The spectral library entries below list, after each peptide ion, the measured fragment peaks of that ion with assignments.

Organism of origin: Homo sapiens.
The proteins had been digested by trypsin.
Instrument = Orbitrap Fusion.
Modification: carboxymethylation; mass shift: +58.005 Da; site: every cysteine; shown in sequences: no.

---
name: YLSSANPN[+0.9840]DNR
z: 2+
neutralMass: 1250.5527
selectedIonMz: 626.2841
masses: [120.081,129.102,130.087,136.076,147.113,158.130,165.103,175.120,204.936,228.100,237.124,249.161,265.119,276.135,277.156,278.118,289.163,311.604,404.192,407.233,481.559,496.507,519.218,616.273,695.832,720.545,730.314,750.849,754.380,800.401,801.371,888.390,965.446,975.421,986.457]
heights: [57.62,23.95,12.72,76.56,17.04,7.72,13.60,8.12,7.16,10.11,16.55,87.65,14.03,13.12,16.81,8.44,30.25,8.31,29.81,25.46,13.44,8.72,13.55,54.15,11.79,8.91,19.02,11.79,15.92,23.21,22.96,28.42,10.01,100.00,12.19]
ion: [null,null,null,"Imm-Y",null,null,null,"y1",null,null,null,"a2",null,null,"b2",null,"y2",null,"y3",null,null,null,"y4","y5",null,null,"y6",null,null,null,null,"y8",null,"y9",null]
Estimated confidence: high